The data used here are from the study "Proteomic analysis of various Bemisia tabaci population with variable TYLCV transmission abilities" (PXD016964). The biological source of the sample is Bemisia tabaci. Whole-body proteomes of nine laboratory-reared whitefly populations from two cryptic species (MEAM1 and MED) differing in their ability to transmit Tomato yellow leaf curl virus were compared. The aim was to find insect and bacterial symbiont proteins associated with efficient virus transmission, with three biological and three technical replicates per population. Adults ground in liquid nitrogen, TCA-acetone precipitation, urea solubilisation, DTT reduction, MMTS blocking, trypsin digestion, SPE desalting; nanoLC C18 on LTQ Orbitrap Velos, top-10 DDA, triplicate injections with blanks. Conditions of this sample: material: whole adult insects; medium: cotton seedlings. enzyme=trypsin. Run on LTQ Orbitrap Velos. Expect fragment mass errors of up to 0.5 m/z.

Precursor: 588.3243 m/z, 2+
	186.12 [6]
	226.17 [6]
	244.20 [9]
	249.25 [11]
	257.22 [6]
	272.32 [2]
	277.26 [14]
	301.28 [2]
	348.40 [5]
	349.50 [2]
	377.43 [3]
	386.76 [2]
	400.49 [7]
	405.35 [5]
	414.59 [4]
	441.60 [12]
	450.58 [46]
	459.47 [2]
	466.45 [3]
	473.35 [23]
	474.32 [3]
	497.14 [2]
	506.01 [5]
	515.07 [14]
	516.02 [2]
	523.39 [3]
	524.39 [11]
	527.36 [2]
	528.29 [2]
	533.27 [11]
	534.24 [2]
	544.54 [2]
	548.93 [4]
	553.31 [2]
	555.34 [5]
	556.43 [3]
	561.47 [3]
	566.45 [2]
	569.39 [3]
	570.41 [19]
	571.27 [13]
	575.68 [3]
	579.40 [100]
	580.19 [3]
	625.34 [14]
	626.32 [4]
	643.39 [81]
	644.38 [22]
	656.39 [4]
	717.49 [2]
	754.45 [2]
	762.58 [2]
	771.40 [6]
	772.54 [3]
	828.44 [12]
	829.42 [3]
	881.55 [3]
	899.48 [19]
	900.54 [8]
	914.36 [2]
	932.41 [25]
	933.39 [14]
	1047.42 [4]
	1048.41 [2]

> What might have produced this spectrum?
* FEAGKPSSKPK | 0.99

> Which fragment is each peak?
precursor-H2O^2+ 579.40
y6 643.39
y9^2+ 450.58
b9 932.41
y6 13C 644.38
y9 899.48
y6-H2O 625.34
b9 13C 933.39
b2 277.26
y8 828.44
b5 533.27
y2 244.20
y9 13C 900.54
y7 771.40
y2-H2O 226.17
y8 13C 829.42
y9-H2O 881.55
y7 13C 772.54
b5 13C 534.24
y5-H2O 528.29
y7-NH3 754.45

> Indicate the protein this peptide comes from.
ATP synthase mitochondrial F1 complex assembly factor 1 (BEMITA_LOCUS13905, A0A9P0C7A0), residues 71 to 81.